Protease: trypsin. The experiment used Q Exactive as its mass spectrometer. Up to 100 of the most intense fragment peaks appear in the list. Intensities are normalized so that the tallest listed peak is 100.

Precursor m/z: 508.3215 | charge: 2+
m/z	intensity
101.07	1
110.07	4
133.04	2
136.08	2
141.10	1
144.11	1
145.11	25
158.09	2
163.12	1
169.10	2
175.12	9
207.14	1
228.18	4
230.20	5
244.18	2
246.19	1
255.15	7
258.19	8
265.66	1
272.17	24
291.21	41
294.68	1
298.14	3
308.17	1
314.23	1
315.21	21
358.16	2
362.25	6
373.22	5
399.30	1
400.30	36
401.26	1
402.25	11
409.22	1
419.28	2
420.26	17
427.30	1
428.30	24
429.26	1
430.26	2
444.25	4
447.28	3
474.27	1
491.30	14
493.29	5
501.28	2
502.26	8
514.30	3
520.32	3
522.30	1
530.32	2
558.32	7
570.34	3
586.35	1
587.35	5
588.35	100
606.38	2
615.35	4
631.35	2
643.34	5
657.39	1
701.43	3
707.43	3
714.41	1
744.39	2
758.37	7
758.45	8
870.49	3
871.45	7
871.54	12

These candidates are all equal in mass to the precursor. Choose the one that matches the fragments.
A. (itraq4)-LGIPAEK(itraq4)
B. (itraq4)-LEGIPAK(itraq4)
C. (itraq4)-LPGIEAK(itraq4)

A, which is (itraq4)-LGIPAEK(itraq4).

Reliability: 0.99
Fragment matches: 291.21 y1 | 420.26 y2 | 491.30 y3 | 588.35 y4 | 294.68 y4++ | 701.43 y5 | 758.45 y6 | 258.19 b1 | 315.21 b2 | 428.30 b3 | 402.25 y2-H2O | 474.27 y3-NH3 | 570.34 y4-H2O | 707.43 b6-H2O | 230.20 a1 | 400.30 a3 | 141.10 internal PA-CO | 169.10 internal PA | 298.14 internal PAE | 145.11 tag ion